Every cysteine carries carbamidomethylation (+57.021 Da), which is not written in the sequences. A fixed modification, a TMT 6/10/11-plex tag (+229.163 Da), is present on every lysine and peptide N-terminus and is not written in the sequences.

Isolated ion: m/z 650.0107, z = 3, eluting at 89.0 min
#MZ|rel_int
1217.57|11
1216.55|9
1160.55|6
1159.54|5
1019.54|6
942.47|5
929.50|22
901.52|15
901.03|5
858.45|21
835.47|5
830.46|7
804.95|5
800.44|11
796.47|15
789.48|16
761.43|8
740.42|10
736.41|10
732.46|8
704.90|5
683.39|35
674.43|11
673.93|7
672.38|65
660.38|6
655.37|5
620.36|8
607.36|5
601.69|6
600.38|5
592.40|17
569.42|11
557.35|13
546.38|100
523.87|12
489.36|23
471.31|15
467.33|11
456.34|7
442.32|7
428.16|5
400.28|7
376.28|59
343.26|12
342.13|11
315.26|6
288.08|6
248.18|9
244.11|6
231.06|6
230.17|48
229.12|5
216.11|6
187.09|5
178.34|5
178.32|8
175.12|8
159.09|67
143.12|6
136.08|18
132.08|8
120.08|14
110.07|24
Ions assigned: 159.09 is immonium W; 216.11 is int GW-28; 230.17 is whole tag; 231.06 is int DD; 244.11 is int GW; 288.08 is int N(+0.98)DG; 315.26 is a1; 343.26 is b1; 376.28 is y1; 442.32 is b2; 489.36 is y2; 546.38 is y3; 557.35 is b3; 672.38 is b4; 732.46 is y4; 789.48 is y5; 830.46 is a5; 858.45 is b5; 929.50 is b6; 1019.54 is y7; 1159.54 is b8; 1160.55 is b8 M+1; 1216.55 is b9; 1217.57 is b9 M+1
Interpretation: IVDDWAN(+0.98)DGWGLK, 95%
Molecular formula: C84[13C]8H136N18[15N]2O26
Bonds covered: 11 of 12
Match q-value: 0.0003
Neutral mass: 1947.010 Da
Residues the ladder does not order: N7-D8

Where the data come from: The sample under study is from Homo sapiens. Experimental condition: material: cultured cells. Cleaved with trypsin. Instrument: Orbitrap Fusion Lumos (fragmentation by HCD).